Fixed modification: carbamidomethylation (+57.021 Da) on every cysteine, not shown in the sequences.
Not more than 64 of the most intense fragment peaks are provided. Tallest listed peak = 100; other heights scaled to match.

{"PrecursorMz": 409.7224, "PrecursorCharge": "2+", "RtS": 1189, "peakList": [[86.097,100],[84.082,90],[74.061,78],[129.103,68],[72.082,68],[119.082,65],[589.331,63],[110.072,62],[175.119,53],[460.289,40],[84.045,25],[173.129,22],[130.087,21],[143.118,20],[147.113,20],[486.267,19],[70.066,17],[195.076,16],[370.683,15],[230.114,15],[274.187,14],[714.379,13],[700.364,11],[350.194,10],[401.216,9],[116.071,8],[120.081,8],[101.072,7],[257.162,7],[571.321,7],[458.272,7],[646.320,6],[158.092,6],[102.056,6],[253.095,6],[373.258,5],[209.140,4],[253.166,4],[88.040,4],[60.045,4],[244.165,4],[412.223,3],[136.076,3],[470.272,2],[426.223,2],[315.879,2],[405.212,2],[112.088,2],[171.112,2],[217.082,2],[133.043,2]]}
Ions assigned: y1 +R (175.119) | y2 +V (274.187) | y3 +V (373.258) | y4 +S (460.289) | y5 +E (589.331) | b2 +TQ (230.114) | y1-17 (158.092) | y2-17 (257.162) | y5-18 (571.321) | y6-17 (700.364) | y6-18^2 (350.194) | a1 (74.061) | S immonium (60.045) | V immonium (72.082) | E-18 immonium (84.045) | Q immonium (101.072) | E immonium (102.056) | R-17 immonium (112.088)
Suggested sequence: TQESVVR
Assignment confidence: 0.99
PTMs: none
Monoisotopic mass: 817.4294 Da
Explained intensity: 40%
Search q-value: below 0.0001
Measured neutral mass: 817.430 Da

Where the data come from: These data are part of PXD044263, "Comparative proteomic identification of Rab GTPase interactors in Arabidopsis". Organism(s): Arabidopsis thaliana. Liquid-grown seedling roots treated with NAA; DTSSP crosslinking, microsome solubilisation in CHAPS, anti-GFP magnetic bead co-IP; short SDS-PAGE, in-gel trypsin digestion; C18 nanoLC 60 min gradient, Q Exactive HF, top-12 HCD. The sample: strain: Col-0; material: roots; treatment: naphthyl acetic acid; dose: 5 µM; time: 3 days after treatment (17 days growth); medium: 0.3x Murashige and Skoog, 1% sucrose, liquid; extract: anti-GFP co-immunoprecipitation of crosslinked microsomes. Proteins were proteolysed with trypsin.